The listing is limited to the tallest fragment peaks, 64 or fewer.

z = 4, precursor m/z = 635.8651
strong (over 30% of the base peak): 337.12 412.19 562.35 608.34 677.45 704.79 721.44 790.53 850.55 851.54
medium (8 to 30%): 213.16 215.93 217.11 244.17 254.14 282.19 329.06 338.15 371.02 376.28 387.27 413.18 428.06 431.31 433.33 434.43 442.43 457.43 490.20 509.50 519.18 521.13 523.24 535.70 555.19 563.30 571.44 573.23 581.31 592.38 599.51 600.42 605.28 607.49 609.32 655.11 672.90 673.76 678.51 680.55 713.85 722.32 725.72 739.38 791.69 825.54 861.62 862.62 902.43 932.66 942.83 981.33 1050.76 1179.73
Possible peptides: {"QGLMPVLESLKVSILAAIDEASKK": "fairly confident"}
Modified residues: none
Chemical formula: C113H198N28O35S
Calculated mass: 2539.4295 Da
Precursor mass error: +0.7 ppm
Cleavages seen: 7 of 23
Source protein: Apolipoprotein A1 (APOA1, A0AC11CS51)
Position in protein: 223-246
Protein's organism: Ovis aries
Precursor neutral mass: 2539.431 Da
Order not shown by the fragments: Q1-M4, P5-K11, V12-A16, A21-K24
Annotated peaks: {"433.33": "y4", "562.35": "y5", "677.45": "y6", "790.53": "y7", "861.62": "y8", "672.90": "y13 2+", "704.79": "y20 3+", "412.19": "b4-H2O", "608.34": "b6-H2O", "721.44": "b7-H2O", "850.55": "b8-H2O", "1179.73": "b11-NH3", "981.33": "b19-H2O 2+", "932.66": "y9 or b18 2+", "609.32": "b6-H2O isotope", "678.51": "y6 isotope", "722.32": "b7-H2O isotope", "791.69": "y7 isotope", "862.62": "y8 isotope"}

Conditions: Sample: Ovis aries. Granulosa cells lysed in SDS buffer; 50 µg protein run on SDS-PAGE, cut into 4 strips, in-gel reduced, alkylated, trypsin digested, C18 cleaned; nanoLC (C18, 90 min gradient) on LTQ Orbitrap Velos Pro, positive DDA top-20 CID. The sample: strain: Ile-de-France; material: granulosa cells from preovulatory follicles; fraction: gel band 3. Digest: trypsin. The instrument was LTQ Orbitrap Velos. Fragment masses are of low resolution, good to about 0.5 m/z.